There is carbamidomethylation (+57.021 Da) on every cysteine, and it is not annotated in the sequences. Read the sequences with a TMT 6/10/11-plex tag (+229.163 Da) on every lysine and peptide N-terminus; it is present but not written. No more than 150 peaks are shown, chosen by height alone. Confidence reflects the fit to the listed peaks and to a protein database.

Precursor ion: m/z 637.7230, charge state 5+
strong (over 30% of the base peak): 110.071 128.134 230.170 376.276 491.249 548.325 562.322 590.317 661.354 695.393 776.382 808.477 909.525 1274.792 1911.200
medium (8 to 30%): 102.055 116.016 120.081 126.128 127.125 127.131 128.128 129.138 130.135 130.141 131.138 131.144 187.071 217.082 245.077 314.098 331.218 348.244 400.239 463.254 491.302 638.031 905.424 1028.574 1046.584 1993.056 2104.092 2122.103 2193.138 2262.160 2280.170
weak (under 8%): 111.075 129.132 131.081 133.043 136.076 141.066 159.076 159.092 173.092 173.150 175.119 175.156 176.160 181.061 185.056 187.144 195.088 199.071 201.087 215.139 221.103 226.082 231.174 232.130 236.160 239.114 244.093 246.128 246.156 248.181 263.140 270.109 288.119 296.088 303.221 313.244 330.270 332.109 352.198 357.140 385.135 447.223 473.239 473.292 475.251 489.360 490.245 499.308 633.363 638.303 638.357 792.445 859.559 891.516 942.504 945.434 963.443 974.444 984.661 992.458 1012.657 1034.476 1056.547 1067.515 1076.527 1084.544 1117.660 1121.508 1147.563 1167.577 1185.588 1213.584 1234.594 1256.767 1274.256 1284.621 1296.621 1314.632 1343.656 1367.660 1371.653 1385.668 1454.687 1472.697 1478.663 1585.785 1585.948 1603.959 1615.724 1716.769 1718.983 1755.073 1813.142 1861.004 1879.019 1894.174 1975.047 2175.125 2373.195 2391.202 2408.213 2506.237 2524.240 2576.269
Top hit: TCVADESAENCDKSLHTLFGDK
Posterior probability: 99%
Competing matches: none close
Modifications: only the fixed ones
Chemical formula: C126[13C]12H221N32[15N]3O46S2
Calculated monoisotopic mass: 3183.5785 Da
Matched intensity: 76%
Bonds covered: 19 of 21
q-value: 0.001
Source protein: Albumin (ALB, P02768)
Protein positions: 76-97
Species: Homo sapiens
Annotated peaks:
102.055 → imm(E)
110.071 → imm(H)
111.075 → imm(H) isotope
120.081 → imm(F)
126.128 → reporter ion
127.125 → reporter ion
127.131 → reporter ion
128.128 → reporter ion
128.134 → reporter ion
129.132 → reporter ion
129.138 → reporter ion
130.135 → reporter ion
130.141 → reporter ion
131.081 → SA-CO internal
131.138 → reporter ion
131.144 → reporter ion
133.043 → imm(C(cam))
141.066 → SA-H2O internal
159.076 → SA internal
173.092 → AE-CO internal
187.071 → AD internal
187.144 → TL-CO internal
199.071 → ES-H2O internal
201.087 → AE internal
215.139 → TL internal
217.082 → ES internal
221.103 → HT-H2O internal
226.082 → EN-H2O internal
230.170 → cleaved tag
231.174 → cleaved tag isotope
239.114 → HT internal
244.093 → EN internal
245.077 → DE internal
246.156 → y2^2+
270.109 → ESA-H2O internal
288.119 → ESA internal
303.221 → a1
314.098 → DES-H2O internal
331.218 → b1
332.109 → DES internal
352.198 → LHT internal
376.276 → y1
463.254 → a2
473.239 → b2-H2O
473.292 → y2-H2O
491.249 → b2
491.302 → y2
548.325 → y3
562.322 → a3
590.317 → b3
633.363 → a4
661.354 → b4
695.393 → y4
776.382 → b5
808.477 → y5
891.516 → y6-H2O
905.424 → b6
909.525 → y6
974.444 → b7-H2O
992.458 → b7
1028.574 → y7-H2O
1046.584 → y7
1585.948 → y10-H2O
1603.959 → y10
1718.983 → y11
1861.004 → y12-H2O
1879.019 → y12
1975.047 → y13-H2O
1993.056 → y13
2104.092 → y14-H2O
2122.103 → y14
2175.125 → y15-H2O
2193.138 → y15
2262.160 → y16-H2O
2280.170 → y16
2391.202 → y17-H2O
2506.237 → y18-H2O
2524.240 → y18

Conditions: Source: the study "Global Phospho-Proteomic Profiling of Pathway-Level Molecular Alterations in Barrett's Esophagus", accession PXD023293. Sample source (organism): Homo sapiens. Experimental condition: material: esophageal biopsy; multiplexed: Barrett's esophagus, paired adjacent normal and non-Barrett's control biopsies. The sample was digested using trypsin. Recorded on Q Exactive HF-X. Fragment peaks have been charge-reduced to 1+ wherever their charge could be determined.